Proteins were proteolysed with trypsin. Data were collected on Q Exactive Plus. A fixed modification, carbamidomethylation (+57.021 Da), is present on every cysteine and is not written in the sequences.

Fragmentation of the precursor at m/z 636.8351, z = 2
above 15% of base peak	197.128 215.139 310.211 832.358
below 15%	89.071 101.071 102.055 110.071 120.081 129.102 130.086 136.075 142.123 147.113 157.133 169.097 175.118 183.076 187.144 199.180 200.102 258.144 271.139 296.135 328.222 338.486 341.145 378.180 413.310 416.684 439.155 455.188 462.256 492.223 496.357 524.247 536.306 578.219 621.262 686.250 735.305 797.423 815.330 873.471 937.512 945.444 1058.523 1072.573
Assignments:
y1 +K 147.11
y3 +CA 378.18
y4 +N 492.22
y5 +E 621.26
y6 +N 735.31
y7 +P 832.36
y7(2+) 416.68
y8 +L 945.44
y9 +L 1058.52
b2 +IT 215.14
b3 +L 328.22
y1-H2O 129.10
y1-NH3 130.09
y7-NH3 815.33
b2-H2O 197.13
b3-H2O 310.21
a2 187.14
internal-PNE 341.15
internal-PNEN 455.19
internal-PNENCA 686.25
immonium E 102.06
Sequences that fit:
#1 ITLLPNENCAK, confident, 99%
Monoisotopic mass: 1271.6544 Da | Intensity explained: 73% | Backbone bonds with an ion: 8 of 10 | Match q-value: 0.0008 | Neutral mass: 1271.656 Da